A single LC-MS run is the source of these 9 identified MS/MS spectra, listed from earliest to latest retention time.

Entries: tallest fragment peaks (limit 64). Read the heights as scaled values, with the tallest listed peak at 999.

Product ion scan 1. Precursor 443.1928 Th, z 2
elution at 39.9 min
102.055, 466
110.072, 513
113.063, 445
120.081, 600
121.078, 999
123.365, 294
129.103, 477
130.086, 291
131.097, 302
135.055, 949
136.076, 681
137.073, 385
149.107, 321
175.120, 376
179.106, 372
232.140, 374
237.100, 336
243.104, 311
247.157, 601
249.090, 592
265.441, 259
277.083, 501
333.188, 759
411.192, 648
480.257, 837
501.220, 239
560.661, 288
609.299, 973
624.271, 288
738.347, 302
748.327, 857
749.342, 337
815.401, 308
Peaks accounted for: 175.120 y1 +R, 232.140 y2 +G, 333.188 y3 +T, 480.257 y4 +F, 609.299 y5 +E, 738.347 y6 +E, 277.083 b2 +M[+15.9949]E, 249.090 a2, 411.192 parent-CH4SO(2+), 102.055 imm(E), 120.081 imm(F)
Likeliest peptide: M[+15.9949]EEFTGR, confident, 99%

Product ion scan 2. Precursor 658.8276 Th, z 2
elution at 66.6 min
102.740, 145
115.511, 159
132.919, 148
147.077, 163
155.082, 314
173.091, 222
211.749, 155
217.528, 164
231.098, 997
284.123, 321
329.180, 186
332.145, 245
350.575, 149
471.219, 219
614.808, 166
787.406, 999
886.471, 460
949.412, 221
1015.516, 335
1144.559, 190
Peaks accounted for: 787.406 y7, 886.471 y8 +V, 1015.516 y9 +E, 1144.559 y10 +E, 173.091 b2 +AT, 155.082 b2-H2O, 284.123 b3-H2O, 231.098 int TE
Likeliest peptide: ATEEVGQEALNR, fairly confident, 90%

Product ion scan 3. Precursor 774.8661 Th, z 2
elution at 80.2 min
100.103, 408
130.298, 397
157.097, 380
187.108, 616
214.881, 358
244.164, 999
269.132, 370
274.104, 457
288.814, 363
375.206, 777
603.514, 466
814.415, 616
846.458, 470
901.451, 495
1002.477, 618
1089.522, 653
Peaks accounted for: 244.164 y2 +PK, 375.206 y3 +M, 814.415 y7, 901.451 y8 +S, 1002.477 y9 +T, 1089.522 y10 +S, 187.108 b2 +VS, 274.104 int SAD
Likeliest peptide: VSADSSTSPNEVMPK, confident, 99%

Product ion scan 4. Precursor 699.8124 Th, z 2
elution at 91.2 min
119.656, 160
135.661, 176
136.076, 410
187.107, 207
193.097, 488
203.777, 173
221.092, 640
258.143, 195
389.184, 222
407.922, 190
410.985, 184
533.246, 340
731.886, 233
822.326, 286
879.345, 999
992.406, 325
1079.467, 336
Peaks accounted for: 533.246 y4, 822.326 y6 +C[+57.0215]E, 879.345 y7 +G, 1079.467 y9 +SI, 221.092 b2 +GY, 389.184 b4-H2O, 193.097 a2, 187.107 int VS, 258.143 int SIG, 136.076 imm(Y)
Likeliest peptide: GYVSIGC[+57.0215]EPC[+57.0215]TR, fairly confident, 90%

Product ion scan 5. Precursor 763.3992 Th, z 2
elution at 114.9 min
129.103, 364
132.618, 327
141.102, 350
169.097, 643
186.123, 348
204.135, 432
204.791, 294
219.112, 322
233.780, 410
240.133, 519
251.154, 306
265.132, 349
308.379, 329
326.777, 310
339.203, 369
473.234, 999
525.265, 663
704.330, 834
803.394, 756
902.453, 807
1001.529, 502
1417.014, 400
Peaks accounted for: 204.135 y2 +GK, 473.234 y5 +PGD, 704.330 y8 +GSS, 803.394 y9 +V, 902.453 y10 +V, 1001.529 y11 +V, 525.265 b6, 129.103 y1-H2O, 186.123 y2-H2O, 141.102 int PA-CO, 169.097 int PA, 240.133 int PAA, 339.203 int PAAV
Likeliest peptide: LGDPAAVVVGSSPGDGK, fairly confident, 90%

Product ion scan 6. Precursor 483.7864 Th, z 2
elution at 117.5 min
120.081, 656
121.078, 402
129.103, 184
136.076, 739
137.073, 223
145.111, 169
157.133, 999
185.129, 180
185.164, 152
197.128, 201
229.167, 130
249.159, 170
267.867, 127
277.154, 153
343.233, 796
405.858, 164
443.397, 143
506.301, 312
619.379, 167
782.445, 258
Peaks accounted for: 343.233 y3 +PVK, 506.301 y4 +Y, 619.379 y5 +I, 782.445 y6 +Y, 185.129 b2 +AL, 129.103 y1-H2O, 157.133 a2, 197.128 int PV, 249.159 int LY-CO, 277.154 int LY, 136.076 imm(Y)
Likeliest peptide: ALYIYPVK, confident, 99%

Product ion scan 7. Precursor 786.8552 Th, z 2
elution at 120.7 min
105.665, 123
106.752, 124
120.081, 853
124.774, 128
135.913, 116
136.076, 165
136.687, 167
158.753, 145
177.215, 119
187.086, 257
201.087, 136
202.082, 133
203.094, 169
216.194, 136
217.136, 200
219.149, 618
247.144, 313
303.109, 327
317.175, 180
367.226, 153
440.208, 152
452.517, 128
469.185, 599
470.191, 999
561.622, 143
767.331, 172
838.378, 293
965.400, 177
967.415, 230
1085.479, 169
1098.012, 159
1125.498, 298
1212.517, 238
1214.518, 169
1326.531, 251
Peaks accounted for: 767.331 y6, 838.378 y7 +A, 967.415 y8 +E, 1125.498 y10 +GT, 1212.517 y11 +S, 247.144 b2 +FV, 219.149 a2, 120.081 imm(F)
Likeliest peptide: FVNSGTEAC[+57.0215]MGMLR, fairly confident, 90%

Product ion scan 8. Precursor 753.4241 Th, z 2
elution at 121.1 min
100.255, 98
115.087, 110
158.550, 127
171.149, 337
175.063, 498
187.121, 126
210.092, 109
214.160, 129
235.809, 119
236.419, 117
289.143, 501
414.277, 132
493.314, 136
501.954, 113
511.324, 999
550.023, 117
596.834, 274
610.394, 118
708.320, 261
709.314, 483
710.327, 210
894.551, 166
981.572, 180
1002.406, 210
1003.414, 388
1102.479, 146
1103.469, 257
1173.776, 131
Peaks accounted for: 414.277 y4, 511.324 y5 +P, 610.394 y6 +V, 894.551 y9 +GNI, 981.572 y10 +S, 596.834 y12(2+) +PN, 171.149 a2
Likeliest peptide: VVDPNSGNIVPPGIK, fairly confident, 90%

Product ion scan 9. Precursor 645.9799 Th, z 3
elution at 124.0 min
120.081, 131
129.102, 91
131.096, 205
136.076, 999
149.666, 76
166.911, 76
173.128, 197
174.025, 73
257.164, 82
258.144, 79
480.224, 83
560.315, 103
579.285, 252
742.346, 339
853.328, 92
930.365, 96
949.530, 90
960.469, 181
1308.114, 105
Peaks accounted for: 560.315 y4, 960.469 y8, 579.285 b5, 742.346 b6 +Y, 129.102 y1-H2O, 258.144 y2-NH3, 136.076 imm(Y)
Likeliest peptide: HVNEVYYADDGIWVQK, fairly confident, 90%

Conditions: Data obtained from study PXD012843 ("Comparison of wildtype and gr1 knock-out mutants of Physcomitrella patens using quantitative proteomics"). Species of origin: Physcomitrium patens. Sample conditions: material: protonema; treatment: high light; time: 1 h; mixed genotypes: wild type background (plastid roGFP2 sensor line) and gr1 knockout. Digestion was done with trypsin. Mass spectrometer: Q Exactive. Fragmentation method: HCD.